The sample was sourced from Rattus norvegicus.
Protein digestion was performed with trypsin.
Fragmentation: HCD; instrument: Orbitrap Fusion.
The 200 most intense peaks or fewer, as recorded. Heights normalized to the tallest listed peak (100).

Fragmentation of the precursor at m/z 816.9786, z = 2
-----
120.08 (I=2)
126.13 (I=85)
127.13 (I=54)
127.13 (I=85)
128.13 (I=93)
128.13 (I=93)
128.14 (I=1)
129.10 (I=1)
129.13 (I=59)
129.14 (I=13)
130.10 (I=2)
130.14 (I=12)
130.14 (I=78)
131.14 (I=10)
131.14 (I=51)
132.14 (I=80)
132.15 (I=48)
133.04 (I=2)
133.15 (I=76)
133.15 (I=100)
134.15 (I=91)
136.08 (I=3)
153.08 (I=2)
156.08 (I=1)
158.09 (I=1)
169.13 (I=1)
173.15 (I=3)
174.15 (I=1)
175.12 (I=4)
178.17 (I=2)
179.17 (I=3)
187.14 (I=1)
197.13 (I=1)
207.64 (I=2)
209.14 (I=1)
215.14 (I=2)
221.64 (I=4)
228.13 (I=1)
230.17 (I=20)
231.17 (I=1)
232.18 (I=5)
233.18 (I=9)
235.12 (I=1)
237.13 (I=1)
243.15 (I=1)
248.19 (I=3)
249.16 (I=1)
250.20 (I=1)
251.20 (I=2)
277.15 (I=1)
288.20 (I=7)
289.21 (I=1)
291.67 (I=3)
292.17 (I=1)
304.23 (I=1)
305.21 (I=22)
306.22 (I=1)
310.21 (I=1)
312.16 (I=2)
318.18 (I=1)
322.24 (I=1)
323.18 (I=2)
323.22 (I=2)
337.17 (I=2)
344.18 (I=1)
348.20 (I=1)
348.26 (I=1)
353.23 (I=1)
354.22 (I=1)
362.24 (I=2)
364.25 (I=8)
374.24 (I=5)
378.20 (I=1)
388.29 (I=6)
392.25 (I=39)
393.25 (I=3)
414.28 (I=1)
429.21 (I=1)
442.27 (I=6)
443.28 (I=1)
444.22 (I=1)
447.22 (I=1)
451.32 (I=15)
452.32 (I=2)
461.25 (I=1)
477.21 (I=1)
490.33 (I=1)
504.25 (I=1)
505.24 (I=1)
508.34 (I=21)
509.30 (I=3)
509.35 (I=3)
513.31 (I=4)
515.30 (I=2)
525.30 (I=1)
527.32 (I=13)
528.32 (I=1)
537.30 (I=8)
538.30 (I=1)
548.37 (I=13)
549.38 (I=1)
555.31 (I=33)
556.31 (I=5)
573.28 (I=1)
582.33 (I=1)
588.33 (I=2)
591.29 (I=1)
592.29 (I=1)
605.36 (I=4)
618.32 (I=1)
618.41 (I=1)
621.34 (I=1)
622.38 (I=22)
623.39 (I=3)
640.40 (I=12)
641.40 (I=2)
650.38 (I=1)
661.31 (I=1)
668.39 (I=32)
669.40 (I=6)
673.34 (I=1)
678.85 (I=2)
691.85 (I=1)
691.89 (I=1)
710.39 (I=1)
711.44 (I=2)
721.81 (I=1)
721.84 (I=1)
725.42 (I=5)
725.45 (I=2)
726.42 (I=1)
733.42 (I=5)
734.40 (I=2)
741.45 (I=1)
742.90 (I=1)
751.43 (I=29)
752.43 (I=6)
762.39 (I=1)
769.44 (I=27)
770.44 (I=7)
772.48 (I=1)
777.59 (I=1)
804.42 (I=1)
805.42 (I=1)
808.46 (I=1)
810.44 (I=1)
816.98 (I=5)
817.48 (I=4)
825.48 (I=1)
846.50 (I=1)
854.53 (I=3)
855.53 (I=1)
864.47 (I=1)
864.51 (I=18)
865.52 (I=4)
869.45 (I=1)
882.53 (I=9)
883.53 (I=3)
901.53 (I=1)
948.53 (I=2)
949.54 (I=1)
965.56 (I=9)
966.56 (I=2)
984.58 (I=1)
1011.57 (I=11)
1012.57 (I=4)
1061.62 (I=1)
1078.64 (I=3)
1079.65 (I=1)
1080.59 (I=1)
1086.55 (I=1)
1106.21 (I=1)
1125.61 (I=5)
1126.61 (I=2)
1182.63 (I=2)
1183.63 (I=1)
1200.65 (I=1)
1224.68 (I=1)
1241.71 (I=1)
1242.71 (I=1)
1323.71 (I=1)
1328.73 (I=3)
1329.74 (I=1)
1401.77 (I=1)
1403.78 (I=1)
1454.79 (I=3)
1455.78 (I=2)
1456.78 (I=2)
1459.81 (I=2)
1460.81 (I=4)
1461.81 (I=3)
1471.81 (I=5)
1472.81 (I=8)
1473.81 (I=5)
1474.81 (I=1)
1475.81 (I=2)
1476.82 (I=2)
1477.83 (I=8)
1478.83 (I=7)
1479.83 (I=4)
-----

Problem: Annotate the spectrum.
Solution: 451.32 = y1 +K(+304.21); 508.34 = y2 +G; 622.38 = y3 +N; 751.43 = y4 +E; 864.51 = y5 +L; 965.56 = y6 +T; 1078.64 = y7 +L; 1241.71 = y8 +Y; 392.25 = b1 +(+304.21)-S; 555.31 = b2 +Y; 668.39 = b3 +L; 769.44 = b4 +T; 882.53 = b5 +L; 1011.57 = b6 +E; 1125.61 = b7 +N; 1182.63 = b8 +G; 490.33 = y2-H2O; 605.36 = y3-NH3; 733.42 = y4-H2O; 734.40 = y4-NH3; 846.50 = y5-H2O; 948.53 = y6-NH3; 1061.62 = y7-NH3; 1224.68 = y8-NH3; 537.30 = b2-H2O; 650.38 = b3-H2O; 364.25 = a1; 527.32 = a2; 640.40 = a3; 741.45 = a4; 854.53 = a5; 808.46 = prec-NH3++; 816.98 = prec++; 187.14 = int. LT-CO; 197.13 = int. LT-H2O; 215.14 = int. LT; 249.16 = int. YL-CO; 277.15 = int. YL; 344.18 = int. TLE; 378.20 = int. YLT; 136.08 = immonium Y; 305.21 = cleaved tag; 126.13 = tag reporter; 127.13 = tag reporter; 127.13 = tag reporter; 128.13 = tag reporter; 128.13 = tag reporter; 128.14 = tag reporter; 129.13 = tag reporter; 129.14 = tag reporter; 130.14 = tag reporter; 130.14 = tag reporter; 131.14 = tag reporter; 131.14 = tag reporter; 132.14 = tag reporter; 132.15 = tag reporter; 133.15 = tag reporter; 133.15 = tag reporter; 134.15 = tag reporter; 306.22 = cleaved tag M+1; 393.25 = b1 M+1; 452.32 = y1 M+1; 509.35 = y2 M+1; 528.32 = a2 M+1; 538.30 = b2-H2O M+1; 556.31 = b2 M+1; 623.39 = y3 M+1; 641.40 = a3 M+1; 669.40 = b3 M+1; 752.43 = y4 M+1; 770.44 = b4 M+1; 817.48 = prec++ M+1; 855.53 = a5 M+1; 865.52 = y5 M+1; 883.53 = b5 M+1; 949.54 = y6-NH3 M+1; 966.56 = y6 M+1; 1012.57 = b6 M+1; 1079.65 = y7 M+1; 1126.61 = b7 M+1; 1183.63 = b8 M+1; 1242.71 = y8 M+1

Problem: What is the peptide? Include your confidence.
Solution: (+304.21)-SYLTLENGK(+304.21)
Confidence: 0.99

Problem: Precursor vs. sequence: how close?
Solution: Expected m/z 816.9763; deviation +2.9 ppm.